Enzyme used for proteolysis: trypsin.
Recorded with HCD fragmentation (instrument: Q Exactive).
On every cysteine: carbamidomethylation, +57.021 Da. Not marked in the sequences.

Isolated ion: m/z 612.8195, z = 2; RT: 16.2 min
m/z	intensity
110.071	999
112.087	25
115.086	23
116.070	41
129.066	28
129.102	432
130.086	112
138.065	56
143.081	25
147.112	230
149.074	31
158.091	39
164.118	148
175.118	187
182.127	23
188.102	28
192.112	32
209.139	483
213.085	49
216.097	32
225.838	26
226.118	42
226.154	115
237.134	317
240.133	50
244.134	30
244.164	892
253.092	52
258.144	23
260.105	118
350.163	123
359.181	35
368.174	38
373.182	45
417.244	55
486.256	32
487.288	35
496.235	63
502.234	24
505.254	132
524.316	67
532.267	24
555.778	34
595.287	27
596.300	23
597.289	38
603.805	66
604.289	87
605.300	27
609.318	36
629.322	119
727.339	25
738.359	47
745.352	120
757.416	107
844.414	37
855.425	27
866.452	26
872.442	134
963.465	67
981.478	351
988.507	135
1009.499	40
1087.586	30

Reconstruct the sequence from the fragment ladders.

With a charge of 2+, the precursor at m/z 612.8195 amounts to 1223.624 Da as a neutral molecule.

The y series is read from the C-terminus and starts from water plus a proton (19.018):
y1 147.112: +128.094 = K
y2 244.164: +97.052 = P
y4 487.288: +243.124 = a gap that may be D + K, or R + S (this step gives no order)
y(n) 988.507: +501.219 = unidentified residues
y(n) 1087.586: +99.079 = V
MH+ minus the last y ion: 137.05 = H

b series | from N-terminus | start H+ (1.007):
b2 237.134: +236.127 = a gap that may be H + V (this step gives no order)
b3 368.174: +131.040 = M
b4 496.235: +128.061 = Q
b5 609.318: +113.083 = L/I
b6 738.359: +129.041 = E
b7 866.452: +128.093 = K
b8 981.478: +115.026 = D
From: last b ion; to: whole peptide (MH+ - H2O); difference: 225.14 = a gap that may be K + P (this step gives no order)

Sequence matched: HVMQLEKDPK (theoretical mass 1223.633 Da). The ladders do not distinguish L from I.

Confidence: 99%
Assignments:
  110.07 Imm-H
  129.10 y1-H2O
  130.09 y1-NH3
  147.11 y1
  209.14 a2
  213.09 int(DP)
  226.15 y2-H2O
  237.13 b2
  240.13 int(EK-H2O)
  244.16 y2
  258.14 int(EK)
  260.11 int(MQ)
  350.16 b3-H2O
  368.17 b3
  486.26 int(LEKD)
  487.29 y4
  496.24 b4
  502.23 int(MQLE)
  609.32 b5
  738.36 b6
  866.45 b7
  963.47 b8-H2O
  981.48 b8
  988.51 y8
  1087.59 y9